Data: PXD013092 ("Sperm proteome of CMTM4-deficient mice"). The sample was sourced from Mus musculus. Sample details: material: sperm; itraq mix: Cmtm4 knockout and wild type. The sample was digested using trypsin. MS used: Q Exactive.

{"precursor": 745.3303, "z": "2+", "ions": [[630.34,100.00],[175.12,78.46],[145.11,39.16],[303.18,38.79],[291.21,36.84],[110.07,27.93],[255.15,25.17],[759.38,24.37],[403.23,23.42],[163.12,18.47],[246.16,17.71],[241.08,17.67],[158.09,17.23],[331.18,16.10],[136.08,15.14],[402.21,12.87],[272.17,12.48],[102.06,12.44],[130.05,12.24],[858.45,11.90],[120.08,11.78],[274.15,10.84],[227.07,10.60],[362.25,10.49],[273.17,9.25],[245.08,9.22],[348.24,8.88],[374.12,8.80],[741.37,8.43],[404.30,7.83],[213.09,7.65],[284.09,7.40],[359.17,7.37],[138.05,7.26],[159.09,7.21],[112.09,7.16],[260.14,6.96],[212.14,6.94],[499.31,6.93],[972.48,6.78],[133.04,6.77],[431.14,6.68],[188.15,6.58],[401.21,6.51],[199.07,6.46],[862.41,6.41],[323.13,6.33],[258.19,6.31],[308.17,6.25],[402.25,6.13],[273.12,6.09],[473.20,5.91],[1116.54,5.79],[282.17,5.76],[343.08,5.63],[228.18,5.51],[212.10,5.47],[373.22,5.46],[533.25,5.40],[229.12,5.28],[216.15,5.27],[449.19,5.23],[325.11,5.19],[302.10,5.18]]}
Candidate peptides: {"[+42.0106]-SEDGSNVEPGGFPR": 0.99}
Mods: acetylation on the N-terminus; Chemical formula: C62H92N18O25; Share of listed intensity explained: 50%; Bond coverage: 9 of 13; Source protein: Leucine-rich repeat and death domain-containing protein 1 (Lrrd1, Q8C0R9); Precursor neutral mass: 1488.646 Da
Annotated peaks: 102.06 a1, 112.09 immonium R-NH3, 120.08 immonium F, 130.05 b1, 158.09 y1-NH3, 175.12 y1, 212.10 internal PGG, 227.07 internal ED-H2O, 229.12 internal VE, 241.08 b2-H2O, 245.08 internal ED, 255.15 y2-NH3, 272.17 y2, 284.09 internal EDG-H2O, 302.10 internal EDG, 359.17 internal PGGF, 374.12 b3, 402.21 y3-NH3, 431.14 b4, 630.34 y6, 741.37 y7-H2O, 759.38 y7, 858.45 y8, 972.48 y9, 1116.54 y11